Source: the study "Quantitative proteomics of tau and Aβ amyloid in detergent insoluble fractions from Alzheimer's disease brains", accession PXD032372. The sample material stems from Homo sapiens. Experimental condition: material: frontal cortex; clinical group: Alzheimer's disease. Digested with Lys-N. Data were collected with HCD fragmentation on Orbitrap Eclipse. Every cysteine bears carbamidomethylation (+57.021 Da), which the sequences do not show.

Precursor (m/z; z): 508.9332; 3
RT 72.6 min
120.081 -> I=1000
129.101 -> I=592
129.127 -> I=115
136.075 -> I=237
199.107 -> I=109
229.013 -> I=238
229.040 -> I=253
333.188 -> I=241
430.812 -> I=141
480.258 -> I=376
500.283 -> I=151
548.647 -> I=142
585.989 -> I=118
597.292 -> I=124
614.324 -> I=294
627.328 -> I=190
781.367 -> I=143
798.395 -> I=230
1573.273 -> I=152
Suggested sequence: KGSGGLNLGNFFASR (90%)
Modified residues: none
Molecular formula: C67H105N21O20
Bond coverage: 6 of 14
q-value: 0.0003
Protein: Peptidyl-glycine alpha-amidating monooxygenase (PAM, P19021)
Residues: 916-930
Species: Homo sapiens
Neutral mass: 1523.778 Da
Residues whose order the peaks leave open: K1-L6, G9-N10, A13-R15
Assignments: y3 (333.19), y4 (480.26), y5 (627.33), y7 (798.40), b6 (500.28), b7 (614.32), y7-NH3 (781.37), b7-NH3 (597.29), imm. F (120.08)